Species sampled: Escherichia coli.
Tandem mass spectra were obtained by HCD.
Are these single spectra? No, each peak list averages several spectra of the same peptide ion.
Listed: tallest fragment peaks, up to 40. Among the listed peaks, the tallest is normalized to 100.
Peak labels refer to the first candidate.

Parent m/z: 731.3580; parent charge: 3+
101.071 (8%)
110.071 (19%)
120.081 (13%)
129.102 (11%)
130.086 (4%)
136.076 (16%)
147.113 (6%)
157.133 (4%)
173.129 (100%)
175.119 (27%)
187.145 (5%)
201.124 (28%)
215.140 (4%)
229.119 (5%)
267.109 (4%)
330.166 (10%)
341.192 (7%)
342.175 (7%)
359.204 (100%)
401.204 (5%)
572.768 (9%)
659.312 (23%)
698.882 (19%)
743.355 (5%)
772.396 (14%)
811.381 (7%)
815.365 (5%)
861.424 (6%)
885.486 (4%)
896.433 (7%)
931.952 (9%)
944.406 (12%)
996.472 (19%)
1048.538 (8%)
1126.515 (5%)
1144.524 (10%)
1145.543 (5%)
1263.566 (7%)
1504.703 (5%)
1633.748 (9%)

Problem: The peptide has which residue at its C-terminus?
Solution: Arginine, i.e. R.

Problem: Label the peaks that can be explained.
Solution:
y3: 359.204
a2: 173.129
b2: 201.124
y1: 175.119
y6: 659.312
H immonium: 110.071
y18^2+: 996.472
Y immonium: 136.076
y7: 772.396
b3: 330.166
b11: 1144.524
y17^2+: 931.952
b11^2+: 572.768
y9: 1048.538
Q immonium: 101.071
y14^2+: 811.381
y3-17: 342.175
y16^2+: 896.433
y3-18: 341.192
b11-18: 1126.515
b11 isotope: 1145.543
VE internal: 229.119
b4: 401.204
y8: 885.486

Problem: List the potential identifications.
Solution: TVEAAVHELGDYLIGQDPSR with a sodium ion in place of a proton (+21.982 Da) (unlocalised)
Certainty: high

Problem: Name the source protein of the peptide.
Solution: D-galactonate dehydratase (dgoD, Q6BF17), residues 40 to 59.

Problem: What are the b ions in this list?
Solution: b2, b3, b4 and b11.

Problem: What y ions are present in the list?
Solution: y1, y3, y6, y7, y8, y9, y14, y16, y17 and y18.